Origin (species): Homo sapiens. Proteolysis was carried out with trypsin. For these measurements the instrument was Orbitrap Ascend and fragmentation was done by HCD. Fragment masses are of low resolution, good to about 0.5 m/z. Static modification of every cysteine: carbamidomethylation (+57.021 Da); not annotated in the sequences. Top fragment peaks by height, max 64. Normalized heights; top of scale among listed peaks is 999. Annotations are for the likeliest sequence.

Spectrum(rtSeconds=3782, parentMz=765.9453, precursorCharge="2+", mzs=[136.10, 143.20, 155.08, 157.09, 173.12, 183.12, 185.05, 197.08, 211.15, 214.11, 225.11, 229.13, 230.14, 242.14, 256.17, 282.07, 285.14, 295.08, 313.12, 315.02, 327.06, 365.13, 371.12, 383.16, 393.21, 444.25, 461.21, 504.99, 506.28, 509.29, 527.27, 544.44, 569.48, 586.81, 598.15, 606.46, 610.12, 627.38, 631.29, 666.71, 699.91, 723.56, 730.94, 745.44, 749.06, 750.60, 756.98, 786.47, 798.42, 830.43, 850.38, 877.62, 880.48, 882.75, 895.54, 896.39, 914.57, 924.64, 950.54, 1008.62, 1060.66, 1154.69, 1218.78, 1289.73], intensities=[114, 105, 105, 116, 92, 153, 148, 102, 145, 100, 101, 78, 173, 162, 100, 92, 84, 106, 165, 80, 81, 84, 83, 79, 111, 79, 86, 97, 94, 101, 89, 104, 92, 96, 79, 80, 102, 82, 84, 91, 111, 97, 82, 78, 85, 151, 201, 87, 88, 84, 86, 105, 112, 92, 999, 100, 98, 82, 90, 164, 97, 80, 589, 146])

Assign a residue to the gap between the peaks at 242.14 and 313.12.
The residue matching the gap of 70.98 is alanine (A), residue mass 71.04.

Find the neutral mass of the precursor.
The m/z less the proton mass (1.00728), all multiplied by 2, is 1529.876 Da.

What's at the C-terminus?
R, arginine.

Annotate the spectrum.
185.05: y1 +R(+10)
256.17: y2 +A
527.27: y5 +PSS
598.15: y6 +A
798.42: y8 +SL
895.54: y9 +P
1008.62: y10 +L
504.99: y10 2+
1218.78: y12 +PL
610.12: y12 2+
1289.73: y13 +A
242.14: b2 +QL
313.12: b3 +A
509.29: y5-H2O
225.11: b2-NH3
295.08: b3-H2O
393.21: b4-NH3
506.28: b5-NH3
214.11: a2
285.14: a3
756.98: p-H2O 2+
896.39: y9 isotope

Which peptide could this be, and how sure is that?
{"QLAPLLPSLAPSSAR(+10)": 0.99}

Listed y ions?
y1, y2, y5, y6, y8, y9, y10, y12 and y13.